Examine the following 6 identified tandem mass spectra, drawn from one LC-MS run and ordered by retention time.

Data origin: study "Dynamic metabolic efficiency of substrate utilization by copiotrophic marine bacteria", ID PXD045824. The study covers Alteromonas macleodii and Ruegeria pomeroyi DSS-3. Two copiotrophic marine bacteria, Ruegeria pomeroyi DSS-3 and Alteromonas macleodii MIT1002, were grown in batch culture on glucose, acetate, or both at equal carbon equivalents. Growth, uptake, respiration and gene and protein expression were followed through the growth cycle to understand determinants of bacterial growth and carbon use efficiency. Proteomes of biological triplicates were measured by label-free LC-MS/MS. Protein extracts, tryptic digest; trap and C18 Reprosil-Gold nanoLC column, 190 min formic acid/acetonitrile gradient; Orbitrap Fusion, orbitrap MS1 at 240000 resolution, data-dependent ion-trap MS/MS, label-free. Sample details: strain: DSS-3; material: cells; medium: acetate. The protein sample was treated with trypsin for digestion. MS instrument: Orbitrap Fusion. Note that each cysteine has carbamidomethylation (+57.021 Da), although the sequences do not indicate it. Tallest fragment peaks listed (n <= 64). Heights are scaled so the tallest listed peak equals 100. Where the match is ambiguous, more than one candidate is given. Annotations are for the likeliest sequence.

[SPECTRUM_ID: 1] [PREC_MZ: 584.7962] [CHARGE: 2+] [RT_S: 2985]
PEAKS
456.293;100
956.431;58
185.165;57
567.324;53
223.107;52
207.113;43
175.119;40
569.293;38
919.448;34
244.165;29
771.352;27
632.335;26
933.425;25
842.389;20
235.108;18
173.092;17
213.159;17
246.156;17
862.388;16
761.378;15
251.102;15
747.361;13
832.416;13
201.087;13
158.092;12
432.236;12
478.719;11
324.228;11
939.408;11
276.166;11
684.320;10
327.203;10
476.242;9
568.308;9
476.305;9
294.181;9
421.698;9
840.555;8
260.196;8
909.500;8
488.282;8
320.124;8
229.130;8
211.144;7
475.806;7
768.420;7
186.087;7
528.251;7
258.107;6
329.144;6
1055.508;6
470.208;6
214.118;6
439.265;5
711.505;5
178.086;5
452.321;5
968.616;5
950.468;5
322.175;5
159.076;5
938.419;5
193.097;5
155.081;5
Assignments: y8 (956.431), a2 (185.165), y1 (175.119), y4 (569.293), y6 (771.352), y7 (842.389), b2 (213.159), y2 (246.156), y1-17 (158.092), y3 (432.236), y8^2+ (478.719), y8-17 (939.408), y5 (684.320), b3 (327.203), y7^2+ (421.698), y2-17 (229.130), y9^2+ (528.251), y9 (1055.508), y8-17^2+ (470.208), y8-18 (938.419)
Match: LVNASDHWAR (0.99)
Monoisotopic mass: 1167.5785 Da
Error: -0.6 ppm
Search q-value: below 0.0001
Protein: Mechanosensitive ion channel family protein (SPO1871, Q5LS97)
Order not shown by the fragments: none
Another precursor seems to contribute: SYSAEGVAETR, charge 2, m/z 585.27; its peaks: b2 (251.102), y2 (276.166), y4 (476.242), y6 (632.335), y7 (761.378), y8 (832.416), y9 (919.448)

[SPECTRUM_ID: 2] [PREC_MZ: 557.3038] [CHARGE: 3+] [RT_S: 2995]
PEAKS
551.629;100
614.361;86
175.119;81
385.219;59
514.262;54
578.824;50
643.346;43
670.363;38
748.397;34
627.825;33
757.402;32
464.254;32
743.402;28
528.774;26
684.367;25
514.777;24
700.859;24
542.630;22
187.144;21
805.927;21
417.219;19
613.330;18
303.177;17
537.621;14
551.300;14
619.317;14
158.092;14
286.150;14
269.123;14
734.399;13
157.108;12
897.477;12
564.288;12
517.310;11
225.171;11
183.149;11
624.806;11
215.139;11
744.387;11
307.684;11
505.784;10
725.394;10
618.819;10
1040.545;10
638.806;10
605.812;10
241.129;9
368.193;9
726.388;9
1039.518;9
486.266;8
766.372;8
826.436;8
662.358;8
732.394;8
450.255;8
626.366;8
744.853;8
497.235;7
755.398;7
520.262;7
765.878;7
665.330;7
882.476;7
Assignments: precursor-17^3+ (551.629), y5 (614.361), y1 (175.119), b3 (385.219), b4 (514.262), y10^2+ (578.824), y11^2+ (643.346), b13^2+ (748.397), b11^2+ (627.825), y13^2+ (757.402), b8^2+ (464.254), y6 (743.402), b9^2+ (528.774), b12^2+ (684.367), y12^2+ (700.859), int TI-28 (187.144), b5 (613.330), y2 (303.177), precursor-18^3+ (551.300), b11-17^2+ (619.317), y1-17 (158.092), y2-17 (286.150), y1-18 (157.108), y4 (517.310), int TI (215.139), y5^2+ (307.684), y6-18 (725.394), b11-18^2+ (618.819), y9-17 (1040.545), b3-17 (368.193), b9-17 (1039.518), a4 (486.266), y7^2+ (450.255), b4-17 (497.235), b9-17^2+ (520.262), y7-17 (882.476)
Match: RIDEVGTREPTIQR (0.99)
Monoisotopic mass: 1668.8907 Da
Error: -0.7 ppm
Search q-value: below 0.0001
Protein: Protein translocase subunit SecD (secD, Q5LR11)
Order not shown by the fragments: G6-T7

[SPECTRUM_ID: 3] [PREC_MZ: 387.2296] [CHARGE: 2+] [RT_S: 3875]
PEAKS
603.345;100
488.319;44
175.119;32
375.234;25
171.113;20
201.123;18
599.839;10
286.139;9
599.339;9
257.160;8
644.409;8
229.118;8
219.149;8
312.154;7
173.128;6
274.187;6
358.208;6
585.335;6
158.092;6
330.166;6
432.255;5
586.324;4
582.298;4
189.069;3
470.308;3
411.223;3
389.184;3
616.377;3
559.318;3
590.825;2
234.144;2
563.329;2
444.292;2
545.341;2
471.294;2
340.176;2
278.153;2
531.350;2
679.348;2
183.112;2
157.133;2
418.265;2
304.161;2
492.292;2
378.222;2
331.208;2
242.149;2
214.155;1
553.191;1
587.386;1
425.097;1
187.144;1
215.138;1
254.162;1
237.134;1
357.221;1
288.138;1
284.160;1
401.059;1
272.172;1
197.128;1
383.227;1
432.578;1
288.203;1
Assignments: y5 (603.345), y4 (488.319), y1 (175.119), y3 (375.234), b2 (171.113), int TV (201.123), b3 (286.139), b6 (599.339), y2-17 (257.160), int ID (229.118), int DLT-18 (312.154), int TV-28 (173.128), y2 (274.187), y3-17 (358.208), y5-18 (585.335), y1-17 (158.092), int DLT (330.166), y5-17 (586.324), y4-18 (470.308), y4-17 (471.294), int TV-18 (183.112), precursor-18^2+ (378.222), int LT-28 (187.144), int LT (215.138), y3-18 (357.221), int LT-18 (197.128)
Match: GIDLTVR (0.99)
Monoisotopic mass: 772.4443 Da
Error: +0.4 ppm
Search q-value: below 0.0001
Protein: Sugar ABC transporter, ATP-binding protein (SPO0378, Q5LXG3)
Order not shown by the fragments: G1-I2

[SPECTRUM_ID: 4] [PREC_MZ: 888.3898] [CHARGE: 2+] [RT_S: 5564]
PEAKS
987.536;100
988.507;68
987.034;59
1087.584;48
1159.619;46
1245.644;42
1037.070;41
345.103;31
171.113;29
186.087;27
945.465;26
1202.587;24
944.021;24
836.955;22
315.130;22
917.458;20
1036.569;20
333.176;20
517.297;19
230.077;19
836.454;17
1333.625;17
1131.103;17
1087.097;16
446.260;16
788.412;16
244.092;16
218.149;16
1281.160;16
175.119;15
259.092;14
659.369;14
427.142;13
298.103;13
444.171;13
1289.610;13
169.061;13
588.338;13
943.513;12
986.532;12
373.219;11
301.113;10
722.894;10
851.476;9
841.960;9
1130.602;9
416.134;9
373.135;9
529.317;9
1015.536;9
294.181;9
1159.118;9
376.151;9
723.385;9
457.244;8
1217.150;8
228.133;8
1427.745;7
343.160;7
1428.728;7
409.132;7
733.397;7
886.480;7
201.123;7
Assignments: b3 (345.103), y7 (945.465), b2 (230.077), y11 (1289.610), b4 (416.134), y2 (294.181), y3 (457.244), y5 (733.397)
Match: DNDAAGATDPDYLYFK (0.90)
Monoisotopic mass: 1774.7686 Da
Error: -2.0 ppm
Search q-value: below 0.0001
Protein: Porin domain-containing protein (SPO2289, Q5LR42)
Order not shown by the fragments: D1-N2, G6-D9, P10-D11, Y12-L13, F15-K16
Another precursor seems to contribute: ANEEMDVAEEAAALDAK, charge 2, m/z 888.90; its peaks: b2 (186.087), y2 (218.149), b3 (315.130), y3 (333.176), b4 (444.171), y4 (446.260), y5 (517.297), y6 (588.338), y7 (659.369), y8 (788.412), y9 (917.458), y12 (1202.587), y13 (1333.625)

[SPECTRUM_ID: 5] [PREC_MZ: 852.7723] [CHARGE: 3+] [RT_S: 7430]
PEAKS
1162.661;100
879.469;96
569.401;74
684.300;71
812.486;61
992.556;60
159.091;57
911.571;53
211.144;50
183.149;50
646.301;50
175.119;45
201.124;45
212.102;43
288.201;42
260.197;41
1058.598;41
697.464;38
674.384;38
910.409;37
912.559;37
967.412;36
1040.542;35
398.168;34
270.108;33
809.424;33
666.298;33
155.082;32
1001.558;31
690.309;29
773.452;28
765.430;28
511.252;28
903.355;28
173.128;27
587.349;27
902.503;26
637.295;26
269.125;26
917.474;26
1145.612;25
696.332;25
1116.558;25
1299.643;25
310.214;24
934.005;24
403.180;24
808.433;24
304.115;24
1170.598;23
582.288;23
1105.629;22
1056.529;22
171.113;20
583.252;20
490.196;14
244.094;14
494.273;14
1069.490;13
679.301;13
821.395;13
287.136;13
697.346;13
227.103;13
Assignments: y5 (569.401), y8 (812.486), imm W (159.091), y9 (911.571), b2 (201.124), y2 (260.197), y10 (1058.598), y7 (697.464), int PGDQ (398.168), int PGD (270.108), b6 (690.309), int PGDQL (511.252), a2 (173.128), int PLV (310.214), y18^2+ (934.005), b4 (403.180), int TSD (304.115), int PGDQLA (582.288), int TSDW (490.196), int DGA (244.094)
Match: VTSDWTPGDQLANLM[+15.9949]VDGAPLVLK (0.90)
Monoisotopic mass: 2555.2941 Da
Error: +0.4 ppm
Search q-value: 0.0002
Protein: Propionyl-CoA carboxylase alpha chain (pccA, Q5LUF3)
Order not shown by the fragments: V1-T2, S3-D4, W5-T6, P7-L14, G18-A19, P20-V22, L23-K24

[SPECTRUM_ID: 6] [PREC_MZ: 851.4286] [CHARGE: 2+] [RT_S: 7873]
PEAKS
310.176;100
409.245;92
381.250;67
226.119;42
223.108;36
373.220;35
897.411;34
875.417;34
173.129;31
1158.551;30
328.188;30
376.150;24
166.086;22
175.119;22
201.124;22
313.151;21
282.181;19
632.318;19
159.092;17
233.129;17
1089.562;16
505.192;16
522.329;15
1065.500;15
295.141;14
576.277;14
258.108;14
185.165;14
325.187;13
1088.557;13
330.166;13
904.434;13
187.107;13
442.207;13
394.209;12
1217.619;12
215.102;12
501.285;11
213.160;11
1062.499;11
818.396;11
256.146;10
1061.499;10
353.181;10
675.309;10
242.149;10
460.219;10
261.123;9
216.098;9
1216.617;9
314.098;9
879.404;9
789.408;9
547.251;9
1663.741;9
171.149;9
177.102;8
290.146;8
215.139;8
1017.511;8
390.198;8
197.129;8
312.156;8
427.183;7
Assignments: b3 (310.176), b4 (409.245), a4 (381.250), y2 (223.108), y9 (897.411), int VID (328.188), y1 (166.086), int PQS (313.151), a3 (282.181), b5 (522.329), y11 (1065.500), int PQS-18 (295.141), int PAPQ (394.209), int PQSF (460.219), int SGA (216.098), y9-18 (879.404), int PQSFS (547.251)
Match: [-17.0265]-QVVVIDPAPQSFSGAGF (0.90)
Monoisotopic mass: 1700.8410 Da
Error: +1.0 ppm
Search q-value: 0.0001
Protein: Leucine-binding protein domain-containing protein (SPO0398, Q5LWE4)
Order not shown by the fragments: Q1-V3, P7-A8, P9-A15
Another precursor seems to contribute: SIELDDTLPYDEPWGWMQPTR, charge 3, m/z 850.39; its peaks: y1 (175.119), b2 (201.124), b3 (330.166), y3 (373.220), y5 (632.318), y6 (818.396), y7 (875.417), y8 (1061.499), y9 (1158.551)